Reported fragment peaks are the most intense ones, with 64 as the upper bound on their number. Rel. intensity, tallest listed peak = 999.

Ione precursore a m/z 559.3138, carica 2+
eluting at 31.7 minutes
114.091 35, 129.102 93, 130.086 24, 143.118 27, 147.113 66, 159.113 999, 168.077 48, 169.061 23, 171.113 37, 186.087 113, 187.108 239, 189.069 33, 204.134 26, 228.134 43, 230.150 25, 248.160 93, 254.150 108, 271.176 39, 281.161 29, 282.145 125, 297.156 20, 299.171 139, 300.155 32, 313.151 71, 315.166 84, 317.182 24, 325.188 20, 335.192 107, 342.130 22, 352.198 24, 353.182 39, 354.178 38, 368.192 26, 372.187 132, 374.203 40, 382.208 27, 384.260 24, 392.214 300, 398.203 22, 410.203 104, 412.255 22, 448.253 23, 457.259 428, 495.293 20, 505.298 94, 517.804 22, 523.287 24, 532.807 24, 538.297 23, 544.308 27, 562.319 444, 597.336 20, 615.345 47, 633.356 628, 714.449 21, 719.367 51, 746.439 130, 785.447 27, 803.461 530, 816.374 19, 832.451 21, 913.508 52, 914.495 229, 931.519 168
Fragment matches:
147.113	y1 +K
248.160	y2 +T
335.192	y3 +S
392.214	y4 +G
505.298	y5 +L
562.319	y6 +G
633.356	y7 +A
317.182	y7++
746.439	y8 +I
803.461	y9 +G
931.519	y10 +Q
187.108	b2 +SV
315.166	b3 +Q
372.187	b4 +G
129.102	y1-H2O
130.086	y1-NH3
230.150	y2-H2O
374.203	y4-H2O
544.308	y6-H2O
615.345	y7-H2O
785.447	y9-H2O
913.508	y10-H2O
914.495	y10-NH3
457.259	y10-H2O++
297.156	b3-H2O
354.178	b4-H2O
538.297	b6-H2O
159.113	a2
143.118	int GI-CO
171.113	int GI
186.087	int QG
228.134	int VQ
299.171	int QGI
Proposed peptide: SVQGIAGLGSTK (99%)
Mods: none | Chemical formula: C47H84N14O17 | Error: -0.8 ppm | Backbone bonds with an ion: 10 of 11

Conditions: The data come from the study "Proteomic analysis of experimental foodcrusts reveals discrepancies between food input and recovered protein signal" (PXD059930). Proteins were proteolysed with trypsin. The peptide ions were fragmented by HCD; the mass spectrometer was Orbitrap Fusion.